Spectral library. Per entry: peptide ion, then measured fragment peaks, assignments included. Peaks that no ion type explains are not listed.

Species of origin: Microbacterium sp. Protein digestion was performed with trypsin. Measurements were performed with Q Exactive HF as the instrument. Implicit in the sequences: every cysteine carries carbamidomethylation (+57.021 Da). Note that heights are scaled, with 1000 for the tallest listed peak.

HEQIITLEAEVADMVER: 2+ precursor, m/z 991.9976
1. mass: 173.093 | int: 91 | ann: internal EA-CO
2. mass: 175.119 | int: 396 | ann: y1
3. mass: 201.088 | int: 449 | ann: internal EA
4. mass: 239.114 | int: 213 | ann: a2
5. mass: 240.099 | int: 52 | ann: internal EQ-H2O
6. mass: 242.153 | int: 52 | ann: internal QI
7. mass: 249.098 | int: 176 | ann: b2-H2O
8. mass: 258.109 | int: 67 | ann: internal EQ
9. mass: 267.109 | int: 1000 | ann: b2
10. mass: 377.159 | int: 480 | ann: b3-H2O
11. mass: 395.169 | int: 423 | ann: b3
12. mass: 480.256 | int: 179 | ann: a4
13. mass: 508.254 | int: 554 | ann: b4
14. mass: 534.268 | int: 343 | ann: y4
15. mass: 593.339 | int: 74 | ann: a5
16. mass: 621.338 | int: 301 | ann: b5
17. mass: 704.366 | int: 79 | ann: b6-H2O
18. mass: 720.341 | int: 82 | ann: y6
19. mass: 722.381 | int: 56 | ann: b6
20. mass: 817.457 | int: 77 | ann: b7-H2O
21. mass: 819.402 | int: 88 | ann: y7
22. mass: 835.467 | int: 64 | ann: b7
23. mass: 948.451 | int: 66 | ann: y8
24. mass: 964.513 | int: 53 | ann: b8
25. mass: 1019.480 | int: 328 | ann: y9
26. mass: 1148.535 | int: 388 | ann: y10
27. mass: 1261.602 | int: 335 | ann: y11
28. mass: 1362.657 | int: 908 | ann: y12
29. mass: 1475.747 | int: 705 | ann: y13
30. mass: 1588.834 | int: 353 | ann: y14
31. mass: 1716.883 | int: 496 | ann: y15
32. mass: 1845.943 | int: 157 | ann: y16
Posterior probability: 99%

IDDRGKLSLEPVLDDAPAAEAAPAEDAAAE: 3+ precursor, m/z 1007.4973
1. mass: 219.097 | int: 520 | ann: y2
2. mass: 240.134 | int: 139 | ann: internal APA
3. mass: 258.109 | int: 65 | ann: internal DAA
4. mass: 272.125 | int: 65 | ann: y3-H2O
5. mass: 290.135 | int: 73 | ann: y3
6. mass: 298.103 | int: 33 | ann: internal AED-H2O
7. mass: 298.139 | int: 317 | ann: internal PAE
8. mass: 310.213 | int: 21 | ann: internal PVL
9. mass: 316.114 | int: 57 | ann: internal AED
10. mass: 329.146 | int: 69 | ann: internal DAAA
11. mass: 355.160 | int: 23 | ann: internal DAPA
12. mass: 369.178 | int: 176 | ann: internal PAAE
13. mass: 387.152 | int: 25 | ann: internal AEDA
14. mass: 413.166 | int: 1000 | ann: internal PAED
15. mass: 425.241 | int: 72 | ann: internal PVLD
16. mass: 440.216 | int: 127 | ann: internal PAAEA
17. mass: 457.251 | int: 45 | ann: internal DRGK
18. mass: 458.192 | int: 23 | ann: y5-H2O
19. mass: 484.204 | int: 419 | ann: internal PAEDA
20. mass: 500.247 | int: 20 | ann: b4
21. mass: 511.254 | int: 110 | ann: internal PAAEAA
22. mass: 540.267 | int: 82 | ann: internal PVLDD
23. mass: 555.242 | int: 238 | ann: internal PAEDAA
24. mass: 611.302 | int: 76 | ann: internal PVLDDA
25. mass: 685.369 | int: 19 | ann: b6
26. mass: 755.312 | int: 36 | ann: y8-H2O
27. mass: 773.329 | int: 209 | ann: y8
28. mass: 798.447 | int: 26 | ann: b7
29. mass: 844.373 | int: 26 | ann: y9
30. mass: 869.454 | int: 50 | ann: b16++
31. mass: 998.550 | int: 25 | ann: b9
32. mass: 1053.530 | int: 23 | ann: b20++
33. mass: 1089.064 | int: 22 | ann: b21++
34. mass: 1124.588 | int: 115 | ann: b22++
35. mass: 1127.609 | int: 195 | ann: b10
36. mass: 1283.578 | int: 22 | ann: y14
37. mass: 1323.731 | int: 43 | ann: b12
38. mass: 1436.812 | int: 27 | ann: b13
39. mass: 1551.850 | int: 25 | ann: b14
40. mass: 1666.859 | int: 75 | ann: b15
41. mass: 1737.907 | int: 99 | ann: b16
42. mass: 2248.126 | int: 18 | ann: b22
Posterior probability: 99%